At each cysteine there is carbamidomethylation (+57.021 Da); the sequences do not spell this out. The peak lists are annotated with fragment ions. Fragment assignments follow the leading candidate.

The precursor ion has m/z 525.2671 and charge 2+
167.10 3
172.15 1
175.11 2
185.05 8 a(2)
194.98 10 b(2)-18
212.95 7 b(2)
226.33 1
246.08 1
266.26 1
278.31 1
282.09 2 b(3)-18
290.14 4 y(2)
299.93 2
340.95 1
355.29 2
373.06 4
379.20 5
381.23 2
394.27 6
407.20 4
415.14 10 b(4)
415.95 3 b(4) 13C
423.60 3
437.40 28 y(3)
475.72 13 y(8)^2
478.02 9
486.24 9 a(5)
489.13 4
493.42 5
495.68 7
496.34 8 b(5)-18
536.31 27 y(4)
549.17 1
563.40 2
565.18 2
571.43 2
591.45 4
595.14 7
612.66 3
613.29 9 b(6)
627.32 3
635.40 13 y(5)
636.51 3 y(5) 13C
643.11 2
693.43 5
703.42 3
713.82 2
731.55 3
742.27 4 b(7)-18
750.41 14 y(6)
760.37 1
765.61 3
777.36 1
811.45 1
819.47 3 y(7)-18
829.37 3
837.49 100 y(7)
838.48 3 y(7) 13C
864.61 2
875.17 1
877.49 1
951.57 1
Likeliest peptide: [+42.0106]-GISDVVFDR
Posterior probability: 0.75
Could also be: anything else 0.25
Observed mass: 1048.520 Da

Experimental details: Sample organism: Bacillus subtilis subsp. subtilis str. 168. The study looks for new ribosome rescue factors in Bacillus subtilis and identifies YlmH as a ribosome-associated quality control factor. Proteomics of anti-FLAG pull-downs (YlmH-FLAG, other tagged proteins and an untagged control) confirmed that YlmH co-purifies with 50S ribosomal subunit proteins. Sample details: strain: 168; material: cells; medium: LB; extract: anti-FLAG affinity pull-down, in-gel tryptic digest. Proteins were cut into peptides with trypsin. Analysis was carried out on Q Exactive Plus. Fragment tolerance: 0.5 m/z.